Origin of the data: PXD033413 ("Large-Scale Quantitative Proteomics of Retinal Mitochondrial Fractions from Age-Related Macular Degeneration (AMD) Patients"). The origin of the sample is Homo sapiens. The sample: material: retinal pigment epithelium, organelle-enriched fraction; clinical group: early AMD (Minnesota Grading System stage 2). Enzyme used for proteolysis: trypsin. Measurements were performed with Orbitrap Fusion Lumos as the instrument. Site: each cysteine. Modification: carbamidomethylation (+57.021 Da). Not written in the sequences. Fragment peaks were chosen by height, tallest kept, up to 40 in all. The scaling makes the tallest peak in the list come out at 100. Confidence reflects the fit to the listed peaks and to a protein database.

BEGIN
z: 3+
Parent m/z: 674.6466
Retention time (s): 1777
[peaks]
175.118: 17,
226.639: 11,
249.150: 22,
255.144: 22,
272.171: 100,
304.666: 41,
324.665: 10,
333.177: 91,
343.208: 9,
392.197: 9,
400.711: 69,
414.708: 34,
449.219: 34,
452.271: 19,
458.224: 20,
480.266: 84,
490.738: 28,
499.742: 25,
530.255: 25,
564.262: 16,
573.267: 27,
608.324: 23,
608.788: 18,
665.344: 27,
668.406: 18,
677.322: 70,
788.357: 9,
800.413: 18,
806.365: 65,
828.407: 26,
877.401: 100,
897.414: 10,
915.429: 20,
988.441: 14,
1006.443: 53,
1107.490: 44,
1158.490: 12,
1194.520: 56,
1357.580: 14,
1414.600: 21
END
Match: RVSHQGYSTEAEFEEPR
Assignment confidence: 99%
Modifications: none; Chemical formula: C86H128N26O31; Theoretical neutral mass: 2020.9239 Da; Precursor mass error: -2.9 ppm; Matched intensity: 85%; Bond coverage: 13 of 16; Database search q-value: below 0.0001; Protein's organism: Homo sapiens; Order not fixed by the main ion series: R1-S3
Labelled peaks:
175.118,y1
255.144,y2-NH3
272.171,y2
304.666,b5++
324.665,b6-NH3++
333.177,b6++
343.208,b3
414.708,b7++
449.219,b8-H2O++
452.271,a4
458.224,b8++
480.266,b4
499.742,b9-H2O++
530.255,y4
564.262,b10-H2O++
573.267,b10++
608.324,b5
608.788,b11++
665.344,b6
677.322,y5
788.357,y6-H2O
800.413,a7
806.365,y6
828.407,b7
877.401,y7
988.441,y8-H2O
1006.443,y8
1107.490,y9
1194.520,y10
1357.580,y11
1414.600,y12